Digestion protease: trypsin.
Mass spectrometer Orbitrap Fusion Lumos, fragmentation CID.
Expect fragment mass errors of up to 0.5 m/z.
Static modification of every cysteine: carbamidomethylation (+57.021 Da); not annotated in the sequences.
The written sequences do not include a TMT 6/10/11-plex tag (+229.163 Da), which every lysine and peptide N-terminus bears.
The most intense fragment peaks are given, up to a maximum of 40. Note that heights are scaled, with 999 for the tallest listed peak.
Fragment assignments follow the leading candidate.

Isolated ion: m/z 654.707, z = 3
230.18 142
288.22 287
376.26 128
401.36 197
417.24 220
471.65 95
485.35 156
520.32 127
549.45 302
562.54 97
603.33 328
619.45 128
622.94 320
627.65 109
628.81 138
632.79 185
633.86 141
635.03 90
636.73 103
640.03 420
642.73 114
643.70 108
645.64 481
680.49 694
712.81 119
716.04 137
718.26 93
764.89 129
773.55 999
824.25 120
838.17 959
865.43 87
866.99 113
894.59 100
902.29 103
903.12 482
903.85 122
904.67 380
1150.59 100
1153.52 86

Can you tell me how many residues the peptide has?
Residue count: 13.

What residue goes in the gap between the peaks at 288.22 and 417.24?
Delta = 129.02; match: glutamate (E) (residue mass 129.04).

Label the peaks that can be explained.
288.22 y2 | 401.36 b3^2 | 417.24 y3 | 485.35 b5^2 | 549.45 b6^2 | 603.33 y5 | 622.94 b7^2 | 680.49 b8^2 | 716.04 b9^2 | 718.26 y6 | 773.55 a3 or b10^2 | 838.17 b11^2 | 865.43 y7 | 894.59 b12^2

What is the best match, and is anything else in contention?
- LKTPAQFDADELR: 99%

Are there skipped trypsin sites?
1 missed: after K2.

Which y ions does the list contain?
y2, y3, y5, y6 and y7.